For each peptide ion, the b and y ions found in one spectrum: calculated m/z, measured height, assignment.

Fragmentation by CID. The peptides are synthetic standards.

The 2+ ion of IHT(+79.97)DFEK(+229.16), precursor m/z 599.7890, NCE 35
251.150 73 b2
274.099 2 b4^2
376.276 67 y1
384.210 2 y4^2
412.155 8 b6^2
432.164 13 b3
474.717 17 y5^2
505.318 70 y2
543.247 100 y6^2
547.191 48 b4
652.387 68 y3
694.260 27 b5
767.414 51 y4
823.302 28 b6
948.428 68 y5

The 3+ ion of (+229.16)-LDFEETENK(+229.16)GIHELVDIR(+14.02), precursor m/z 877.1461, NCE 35
302.219 16 y2
343.254 1 b1
458.281 5 b2
629.398 1 y5
711.935 2 y10^2
734.392 3 b4
758.441 1 y6
768.957 5 y11^2
782.917 4 b9^2
811.427 3 b10^2
833.478 2 y12^2
863.435 5 b5
867.969 7 b11^2
895.500 2 y7
936.499 5 b12^2
948.523 2 y14^2
964.482 1 b6
1001.020 8 b13^2
1008.584 1 y8
1013.044 1 y15^2
1057.562 4 b14^2
1065.605 2 y9
1086.578 3 y16^2
1093.525 3 b7
1107.096 4 b15^2
1144.092 2 y17^2
1164.610 100 b16^2
1221.152 1 b17^2
1871.990 1 b12

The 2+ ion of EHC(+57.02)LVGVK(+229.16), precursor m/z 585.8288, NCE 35
267.109 8 b2
270.615 3 b4^2
316.221 2 y4^2
372.763 3 y5^2
376.276 49 y1
398.195 2 b7^2
427.139 11 b3
452.778 5 y6^2
475.344 11 y2
521.307 9 y7^2
532.366 100 y3
540.224 17 b4
631.434 34 y4
639.292 30 b5
696.313 5 b6
744.518 14 y5
795.382 18 b7
904.549 22 y6

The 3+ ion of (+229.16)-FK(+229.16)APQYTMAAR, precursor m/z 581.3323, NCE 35
175.119 11 y1
317.193 2 y3
367.752 38 b2^2
377.239 14 b1
403.270 75 b3^2
420.705 2 y7^2
448.234 9 y4
451.797 9 b4^2
469.232 11 y8^2
515.826 73 b5^2
549.281 29 y5
597.358 34 b6^2
647.882 91 b7^2
683.379 38 y10^2
712.345 32 y6
713.402 73 b8^2
734.497 11 b2
748.920 100 b9^2
784.439 62 b10^2
805.534 12 b3
840.403 7 y7
937.456 52 y8
1008.493 14 y9
1030.645 2 b5

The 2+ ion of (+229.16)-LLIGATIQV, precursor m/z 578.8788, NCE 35
246.145 31 y2
343.254 20 b1
359.229 5 y3
456.338 100 b2
460.277 11 y4
531.314 6 y5
569.422 78 b3
588.335 5 y6
626.444 2 b4
697.481 22 b5
701.419 16 y7
798.529 30 b6
814.503 17 y8
911.613 84 b7
1039.671 2 b8

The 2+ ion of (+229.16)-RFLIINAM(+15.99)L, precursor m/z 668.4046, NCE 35
279.137 3 y2
350.174 2 y3
380.258 2 b4^2
386.271 2 b1
436.800 2 b5^2
464.217 3 y4
493.821 10 b6^2
529.340 28 b7^2
533.340 5 b2
577.301 3 y5
602.857 100 b8^2
646.424 25 b3
759.508 8 b4
872.592 11 b5
986.635 4 b6
1057.672 6 b7

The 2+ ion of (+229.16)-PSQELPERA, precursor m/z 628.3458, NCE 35
246.156 16 y2
327.223 3 b1
414.255 5 b2
472.251 27 y4
542.314 16 b3
583.822 54 b8^2
585.336 89 y5
671.356 100 b4
714.378 8 y6
784.440 86 b5
842.437 8 y7
929.469 8 y8
1010.536 30 b7

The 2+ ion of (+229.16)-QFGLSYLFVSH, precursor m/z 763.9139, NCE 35
243.109 22 y2
301.668 2 y5^2
342.177 11 y3
358.229 8 b1
489.246 16 y4
505.297 7 b2
511.769 3 y9^2
562.319 10 b3
585.303 2 y10^2
602.330 11 y5
675.403 29 b4
852.425 6 y7
925.498 56 b6
965.509 1 y8
1022.531 4 y9
1038.582 85 b7
1169.599 7 y10
1185.651 69 b8
1284.719 100 b9
1371.751 61 b10

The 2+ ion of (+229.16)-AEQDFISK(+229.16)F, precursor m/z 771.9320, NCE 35
301.207 10 b1
430.250 21 b2
523.344 13 y2
558.308 12 b3
610.376 38 y3
621.832 2 y8^2
673.335 100 b4
689.393 40 b8^2
723.460 17 y4
820.404 23 b5
870.529 84 y5
933.488 26 b6
985.556 16 y6
1020.520 8 b7
1113.614 17 y7
1242.657 12 y8